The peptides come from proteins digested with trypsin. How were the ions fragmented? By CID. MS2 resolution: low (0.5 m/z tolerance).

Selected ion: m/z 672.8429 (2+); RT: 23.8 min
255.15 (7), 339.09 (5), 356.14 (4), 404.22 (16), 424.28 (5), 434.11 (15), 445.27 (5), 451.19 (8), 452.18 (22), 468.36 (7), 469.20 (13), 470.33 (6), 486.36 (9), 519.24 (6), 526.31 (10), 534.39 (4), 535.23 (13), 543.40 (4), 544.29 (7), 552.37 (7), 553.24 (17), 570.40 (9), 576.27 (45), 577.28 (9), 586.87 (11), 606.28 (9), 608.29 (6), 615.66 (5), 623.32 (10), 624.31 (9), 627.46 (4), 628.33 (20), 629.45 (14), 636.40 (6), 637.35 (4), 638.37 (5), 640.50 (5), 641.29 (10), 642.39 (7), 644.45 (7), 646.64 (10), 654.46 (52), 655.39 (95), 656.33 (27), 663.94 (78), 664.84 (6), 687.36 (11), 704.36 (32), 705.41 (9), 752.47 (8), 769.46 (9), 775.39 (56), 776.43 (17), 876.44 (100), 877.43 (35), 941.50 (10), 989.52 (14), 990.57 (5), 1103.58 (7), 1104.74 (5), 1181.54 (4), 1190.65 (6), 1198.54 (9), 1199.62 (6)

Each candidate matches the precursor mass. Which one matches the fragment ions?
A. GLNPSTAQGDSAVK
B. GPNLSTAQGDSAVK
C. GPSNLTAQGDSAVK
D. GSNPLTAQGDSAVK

C
How many b and y ions match? 13 for A, 14 for B, 18 for C and 16 for D.

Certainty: 0.99
Labelled peaks: 339.09 -> b4-NH3, 356.14 -> b4, 404.22 -> y4, 451.19 -> b5-H2O, 452.18 -> b5-NH3, 469.20 -> b5, 486.36 -> y10-H2O 2+, 519.24 -> y5, 553.24 -> b6-NH3, 570.40 -> b6, 576.27 -> y6, 577.28 -> y6 iso1, 586.87 -> y12-H2O 2+, 623.32 -> b7-H2O, 641.29 -> b7, 644.45 -> y13 2+, 663.94 -> parent-H2O 2+, 687.36 -> y7-NH3, 704.36 -> y7, 705.41 -> y7 iso1, 752.47 -> b8-NH3, 769.46 -> b8, 775.39 -> y8, 776.43 -> y8 iso1, 876.44 -> y9, 877.43 -> y9 iso1, 941.50 -> b10, 989.52 -> y10, 990.57 -> y10 iso1, 1103.58 -> y11, 1104.74 -> y11 iso1, 1181.54 -> b13-NH3, 1190.65 -> y12, 1198.54 -> b13, 1199.62 -> b13 iso1